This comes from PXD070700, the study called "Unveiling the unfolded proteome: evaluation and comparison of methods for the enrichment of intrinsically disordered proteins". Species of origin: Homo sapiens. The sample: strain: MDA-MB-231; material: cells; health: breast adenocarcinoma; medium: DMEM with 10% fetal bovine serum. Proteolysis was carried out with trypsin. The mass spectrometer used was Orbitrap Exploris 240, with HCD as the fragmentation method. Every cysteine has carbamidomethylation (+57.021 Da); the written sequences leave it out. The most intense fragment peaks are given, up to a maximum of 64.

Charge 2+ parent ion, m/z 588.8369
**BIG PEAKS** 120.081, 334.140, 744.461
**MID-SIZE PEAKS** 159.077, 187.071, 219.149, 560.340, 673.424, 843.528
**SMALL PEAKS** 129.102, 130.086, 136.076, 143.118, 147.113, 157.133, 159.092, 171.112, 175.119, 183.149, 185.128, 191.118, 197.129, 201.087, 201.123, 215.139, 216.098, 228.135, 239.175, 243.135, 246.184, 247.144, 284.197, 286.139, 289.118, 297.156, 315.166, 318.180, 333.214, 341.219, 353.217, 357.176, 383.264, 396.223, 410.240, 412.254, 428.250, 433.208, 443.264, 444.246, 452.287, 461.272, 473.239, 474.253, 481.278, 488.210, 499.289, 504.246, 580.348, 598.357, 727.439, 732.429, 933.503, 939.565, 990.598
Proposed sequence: DAFVAIVQSVK (0.99)
Intensity explained: 86%
Bond coverage: 9 of 10
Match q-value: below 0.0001
Protein: Annexin A6 (ANXA6, P08133)
Residues whose order the peaks leave open: D1-A2
Peaks accounted for: F immonium 120.08; y1-H2O 129.10; y1-NH3 130.09; int. VA-CO 143.12; y1 147.11; int. AI-CO 157.13; a2 159.08; int. VA 171.11; int. AI 185.13; b2 187.07; int. QS 216.10; int. FV-CO 219.15; int. VQ 228.14; y2 246.18; int. FV 247.14; int. VAI 284.20; int. VQS-H2O 297.16; int. VQS 315.17; int. AFV 318.18; y3 333.21; b3 334.14; int. IVQ 341.22; int. VAIV 383.26; int. AIVQ 412.25; int. IVQS 428.25; b4 433.21; y4-H2O 443.26; y4-NH3 444.25; y4 461.27; b5 504.25; y5 560.34; y6 673.42; y7-NH3 727.44; y7 744.46; y8 843.53; y9 990.60